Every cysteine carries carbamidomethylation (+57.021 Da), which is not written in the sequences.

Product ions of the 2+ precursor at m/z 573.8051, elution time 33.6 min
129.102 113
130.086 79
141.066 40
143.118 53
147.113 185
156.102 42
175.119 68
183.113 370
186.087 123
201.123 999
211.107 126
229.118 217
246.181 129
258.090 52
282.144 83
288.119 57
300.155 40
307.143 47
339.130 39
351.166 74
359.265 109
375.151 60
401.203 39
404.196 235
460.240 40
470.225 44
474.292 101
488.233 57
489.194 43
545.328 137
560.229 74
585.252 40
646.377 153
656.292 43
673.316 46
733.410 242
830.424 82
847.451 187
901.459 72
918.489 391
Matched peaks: y1 at 147.113, y2 at 246.181, y3 at 359.265, y4 at 474.292, y5 at 545.328, y6 at 646.377, y7 at 733.410, y8 at 847.451, y9 at 918.489, b2 at 229.118, b3 at 300.155, b7 at 673.316, y1-H2O at 129.102, y1-NH3 at 130.086, y8-NH3 at 830.424, y9-NH3 at 901.459, b2-H2O at 211.107, b3-H2O at 282.144, b6-NH3 at 585.252, b7-NH3 at 656.292, a2 at 201.123, internal AN at 186.087, internal TAN[+0.9840] at 288.119, internal STAN[+0.9840] at 375.151, internal TAN[+0.9840]L at 401.203
Peptide: EVANSTAN[+0.9840]LVK (99%)
Chemical formula: C48H83N13O19
Monoisotopic mass: 1145.5928 Da
Error: +2.5 ppm
Intensity explained: 75%
Bond coverage: 9 of 10
Neutral mass: 1145.596 Da
Order taken from the database: E1-V2

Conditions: Sample origin: Homo sapiens. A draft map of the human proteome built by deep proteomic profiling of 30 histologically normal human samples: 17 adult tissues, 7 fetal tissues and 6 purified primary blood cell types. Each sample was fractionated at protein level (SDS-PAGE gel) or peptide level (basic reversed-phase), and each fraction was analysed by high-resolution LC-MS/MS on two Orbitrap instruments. Recorded for this sample: clinical group: histologically normal; time: adult; material: platelets; extract: SDS-PAGE gel protein fractionation; method: gel fractionation, LTQ Orbitrap Elite; fraction: 02. Peptides were generated by digestion with trypsin. Which fragmentation method? HCD.